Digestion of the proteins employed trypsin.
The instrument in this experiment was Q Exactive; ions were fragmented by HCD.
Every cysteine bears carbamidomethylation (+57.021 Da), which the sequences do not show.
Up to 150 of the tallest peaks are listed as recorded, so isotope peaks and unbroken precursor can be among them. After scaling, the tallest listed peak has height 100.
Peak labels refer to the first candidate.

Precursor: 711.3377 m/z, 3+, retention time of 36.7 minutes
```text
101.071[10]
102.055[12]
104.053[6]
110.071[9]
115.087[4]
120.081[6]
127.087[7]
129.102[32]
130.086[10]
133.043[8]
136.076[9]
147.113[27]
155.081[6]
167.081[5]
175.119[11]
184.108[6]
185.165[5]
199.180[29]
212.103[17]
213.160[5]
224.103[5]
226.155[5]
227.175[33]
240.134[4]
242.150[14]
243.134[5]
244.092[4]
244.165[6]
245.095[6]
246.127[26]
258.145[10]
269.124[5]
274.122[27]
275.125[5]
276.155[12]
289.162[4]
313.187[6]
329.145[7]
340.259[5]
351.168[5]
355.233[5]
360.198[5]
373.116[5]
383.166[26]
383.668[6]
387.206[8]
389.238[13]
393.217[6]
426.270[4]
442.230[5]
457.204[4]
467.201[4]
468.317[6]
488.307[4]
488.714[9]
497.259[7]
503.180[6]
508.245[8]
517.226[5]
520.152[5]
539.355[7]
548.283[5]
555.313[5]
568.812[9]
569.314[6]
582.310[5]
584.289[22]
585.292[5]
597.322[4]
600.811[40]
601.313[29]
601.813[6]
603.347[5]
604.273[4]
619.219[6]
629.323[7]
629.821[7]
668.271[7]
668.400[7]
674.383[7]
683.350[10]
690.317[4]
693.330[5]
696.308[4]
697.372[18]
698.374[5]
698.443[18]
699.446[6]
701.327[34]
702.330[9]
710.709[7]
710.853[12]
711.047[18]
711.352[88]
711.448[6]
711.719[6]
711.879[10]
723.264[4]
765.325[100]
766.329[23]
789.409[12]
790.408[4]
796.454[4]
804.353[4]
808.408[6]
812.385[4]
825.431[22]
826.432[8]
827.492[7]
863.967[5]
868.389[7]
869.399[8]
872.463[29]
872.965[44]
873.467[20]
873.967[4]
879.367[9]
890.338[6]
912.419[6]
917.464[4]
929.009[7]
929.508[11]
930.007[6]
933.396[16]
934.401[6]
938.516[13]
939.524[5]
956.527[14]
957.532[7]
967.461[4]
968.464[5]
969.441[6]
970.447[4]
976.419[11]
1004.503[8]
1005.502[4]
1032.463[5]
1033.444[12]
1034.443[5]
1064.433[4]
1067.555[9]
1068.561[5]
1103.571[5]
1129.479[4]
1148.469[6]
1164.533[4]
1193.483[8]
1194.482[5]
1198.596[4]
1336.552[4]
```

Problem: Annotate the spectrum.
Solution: immonium Q 101.071 | immonium E 102.055 | immonium M 104.053 | y1-H2O 129.102 | y1-NH3 130.086 | immonium C(cam) 133.043 | y1 147.113 | a2 199.180 | b2 227.175 | int(GPN) 269.124 | int(IQA) 313.187 | int(QAE) 329.145 | b3 340.259 | y6-CH4SO++ 351.168 | int(LIQ) 355.233 | int(PCD) 373.116 | y6++ 383.166 | y6++ M+1 383.668 | y3 393.217 | int(LIQA) 426.270 | int(IQAE) 442.230 | int(QAEQ) 457.204 | b4 468.317 | y8++ 488.714 | y4 508.245 | y9++ 517.226 | int(PCDM(ox)) 520.152 | b5 539.355 | y5-CH4SO 604.273 | int(PCDM(ox)V) 619.219 | y5 668.271 | b6 668.400 | y6-CH4SO 701.327 | y6-CH4SO M+1 702.330 | y6 765.325 | y6 M+1 766.329 | b7 796.454 | y7 879.367 | y8-CH4SO 912.419 | y9-CH4SO 969.441 | y9-CH4SO M+1 970.447 | y8 976.419 | y9 1033.444 | y9 M+1 1034.443 | y10 1148.469 | y12 1336.552

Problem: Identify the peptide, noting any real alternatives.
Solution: LLIQAEQTSDGPNPCDM(ox)VK (very strong, 99%)

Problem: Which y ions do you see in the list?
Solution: y1, y3, y4, y5, y6, y7, y8, y9, y10 and y12.

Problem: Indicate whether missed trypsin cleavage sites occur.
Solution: The peptide contains none.

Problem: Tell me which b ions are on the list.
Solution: b2, b3, b4, b5, b6 and b7.

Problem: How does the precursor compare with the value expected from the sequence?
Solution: Calculated m/z: 711.3381; error: -0.6 ppm.